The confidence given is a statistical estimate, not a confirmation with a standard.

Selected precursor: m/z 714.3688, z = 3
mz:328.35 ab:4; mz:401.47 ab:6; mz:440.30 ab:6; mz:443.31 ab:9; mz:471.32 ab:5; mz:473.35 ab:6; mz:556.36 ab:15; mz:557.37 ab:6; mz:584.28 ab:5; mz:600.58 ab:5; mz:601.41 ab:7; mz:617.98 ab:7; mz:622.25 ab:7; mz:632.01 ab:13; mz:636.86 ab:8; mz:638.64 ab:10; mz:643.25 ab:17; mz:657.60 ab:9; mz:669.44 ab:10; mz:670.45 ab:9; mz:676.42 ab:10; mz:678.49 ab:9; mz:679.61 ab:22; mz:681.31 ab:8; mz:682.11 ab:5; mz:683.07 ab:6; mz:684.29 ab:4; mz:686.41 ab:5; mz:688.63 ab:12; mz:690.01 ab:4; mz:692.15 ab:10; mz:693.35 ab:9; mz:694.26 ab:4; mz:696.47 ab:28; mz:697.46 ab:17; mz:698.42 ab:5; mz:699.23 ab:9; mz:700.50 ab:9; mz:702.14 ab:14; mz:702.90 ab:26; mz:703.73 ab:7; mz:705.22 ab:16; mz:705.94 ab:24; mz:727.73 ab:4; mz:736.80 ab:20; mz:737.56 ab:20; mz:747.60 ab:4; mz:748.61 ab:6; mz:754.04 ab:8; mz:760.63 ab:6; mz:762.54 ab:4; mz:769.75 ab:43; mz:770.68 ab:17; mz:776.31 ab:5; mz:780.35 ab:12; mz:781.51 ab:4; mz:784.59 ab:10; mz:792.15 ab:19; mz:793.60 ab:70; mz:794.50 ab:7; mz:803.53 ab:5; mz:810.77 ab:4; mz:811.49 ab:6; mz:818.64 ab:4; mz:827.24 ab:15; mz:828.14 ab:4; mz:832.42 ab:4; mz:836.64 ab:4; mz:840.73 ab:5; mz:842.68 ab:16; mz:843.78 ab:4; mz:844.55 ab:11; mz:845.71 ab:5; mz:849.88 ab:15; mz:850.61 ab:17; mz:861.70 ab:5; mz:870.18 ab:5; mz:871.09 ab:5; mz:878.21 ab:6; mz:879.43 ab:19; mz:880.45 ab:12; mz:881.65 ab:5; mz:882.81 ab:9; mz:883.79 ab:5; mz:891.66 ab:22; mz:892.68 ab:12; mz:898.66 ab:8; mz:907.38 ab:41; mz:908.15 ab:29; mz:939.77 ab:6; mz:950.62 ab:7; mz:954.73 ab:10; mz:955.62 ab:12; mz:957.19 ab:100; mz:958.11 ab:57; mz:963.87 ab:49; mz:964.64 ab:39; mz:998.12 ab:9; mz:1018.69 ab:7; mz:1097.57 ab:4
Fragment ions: 443.31 b4, 556.36 b5, 557.37 b5 isotope, 632.01 b11++, 643.25 y18+++, 669.44 b6, 679.61 y13++, 681.31 b12++, 736.80 y14++, 780.35 y8, 781.51 y8 isotope, 784.59 b7 or y15-H2O++, 793.60 y15++, 849.88 y16++, 879.43 y9, 880.45 y9 isotope, 907.38 y17++, 954.73 b18++, 963.87 y18++, 998.12 b19++
ID: DVLDILDN(deam)HLIVSATTGESK (fair, 80%); else other (speculative, 20%)

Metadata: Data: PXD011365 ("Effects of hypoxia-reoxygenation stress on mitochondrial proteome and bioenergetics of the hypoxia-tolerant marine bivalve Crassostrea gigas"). The sample originates from Magallana gigas. Sample details: material: gill mitochondria; extract: phosphoprotein-enriched mitochondrial proteins. The peptides result from digestion with trypsin. Fragmentation | CID. Low-resolution MS/MS; allow 0.5 m/z on fragment masses.